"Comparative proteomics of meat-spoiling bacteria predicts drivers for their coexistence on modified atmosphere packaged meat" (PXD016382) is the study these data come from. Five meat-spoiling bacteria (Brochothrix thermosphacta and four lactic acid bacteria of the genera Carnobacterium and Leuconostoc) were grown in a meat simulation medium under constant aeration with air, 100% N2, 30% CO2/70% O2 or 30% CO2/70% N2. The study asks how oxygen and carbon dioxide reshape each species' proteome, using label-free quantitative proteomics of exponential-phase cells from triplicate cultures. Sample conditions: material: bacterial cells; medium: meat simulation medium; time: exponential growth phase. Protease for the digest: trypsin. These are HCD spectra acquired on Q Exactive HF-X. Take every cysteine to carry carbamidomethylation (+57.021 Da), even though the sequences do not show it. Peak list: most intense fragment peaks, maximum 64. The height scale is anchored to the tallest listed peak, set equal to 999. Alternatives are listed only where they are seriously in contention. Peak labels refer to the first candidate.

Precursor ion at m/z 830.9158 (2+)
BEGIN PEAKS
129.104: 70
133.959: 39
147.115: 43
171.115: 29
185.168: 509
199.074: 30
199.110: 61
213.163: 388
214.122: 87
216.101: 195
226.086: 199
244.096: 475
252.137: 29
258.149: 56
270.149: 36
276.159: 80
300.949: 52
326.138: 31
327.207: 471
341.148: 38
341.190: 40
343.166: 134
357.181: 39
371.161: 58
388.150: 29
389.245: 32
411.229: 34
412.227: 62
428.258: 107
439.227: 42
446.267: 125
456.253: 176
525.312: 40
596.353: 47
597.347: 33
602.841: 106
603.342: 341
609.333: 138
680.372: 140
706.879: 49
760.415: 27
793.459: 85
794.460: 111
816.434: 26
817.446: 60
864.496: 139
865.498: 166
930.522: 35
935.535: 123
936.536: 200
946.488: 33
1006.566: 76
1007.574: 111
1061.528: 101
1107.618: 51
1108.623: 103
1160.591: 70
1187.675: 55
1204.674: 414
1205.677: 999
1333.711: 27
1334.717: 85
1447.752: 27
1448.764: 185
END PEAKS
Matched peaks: 817.446 is y7; 946.488 is y8 +E; 1061.528 is y9 +D; 1160.591 is y10 +V; 388.150 is b4
Best candidate: GTNDLVDESLIEEAR [90%]
PTMs: none
Chemical formula: C68H113N19O29
Calculated monoisotopic mass: 1659.7952 Da
Error: +13.2 ppm
Explained intensity: 4%
Cleavages seen: 5 of 14
Species: Brochothrix thermosphacta
Precursor neutral mass: 1659.817 Da
Order not shown by the fragments: G1-D4, S9-R15
Probably co-isolated: IVNEPTAAALAYGIEK, charge 2, m/z 830.47; its peaks: 147.115 is y1; 213.163 is b2; 276.159 is y2; 327.207 is b3; 389.245 is y3; 446.267 is y4; 609.333 is y5; 680.372 is y6; 864.496 is y8; 1006.566 is y10; 1107.618 is y11; 1204.674 is y12; 1333.711 is y13; 1447.752 is y14